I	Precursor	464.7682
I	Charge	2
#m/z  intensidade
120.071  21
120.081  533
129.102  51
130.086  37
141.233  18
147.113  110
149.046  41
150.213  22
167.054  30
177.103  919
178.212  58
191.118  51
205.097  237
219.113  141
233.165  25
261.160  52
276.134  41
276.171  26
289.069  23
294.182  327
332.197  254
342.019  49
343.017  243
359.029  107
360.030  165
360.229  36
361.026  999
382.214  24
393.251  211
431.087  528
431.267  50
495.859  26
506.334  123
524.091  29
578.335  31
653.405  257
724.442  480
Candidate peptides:
* GFAFIVFK (99%)
Mods: none; Theoretical neutral mass: 927.5218 Da; Explained intensity: 62%; Cleavages seen: 6 of 7; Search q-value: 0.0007; Neutral mass: 927.522 Da; Order not shown by the fragments: G1-F2
Peak labels:
* 120.081 = Imm-F
* 129.102 = y1-H2O
* 130.086 = y1-NH3
* 147.113 = y1
* 177.103 = a2
* 191.118 = int FA-CO
* 205.097 = b2
* 219.113 = int FA
* 233.165 = int FI-CO
* 261.160 = int FI
* 276.134 = b3
* 276.171 = y2-H2O
* 294.182 = y2
* 332.197 = int AFI
* 360.229 = int FIV
* 393.251 = y3
* 431.267 = int AFIV
* 506.334 = y4
* 653.405 = y5
* 724.442 = y6

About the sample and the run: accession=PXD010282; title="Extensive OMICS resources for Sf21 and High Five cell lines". Species listed for the study: Spodoptera frugiperda and Trichoplusia ni. Sample details: strain: High Five; material: cells; extract: tryptic peptides, high pH reversed-phase prefractionated; method: MaxQuant Andromeda peak list, HCD FTMS. Proteolysis was carried out with trypsin. Fragment m/z values are singly charged equivalents where a charge could be assigned, and as recorded otherwise.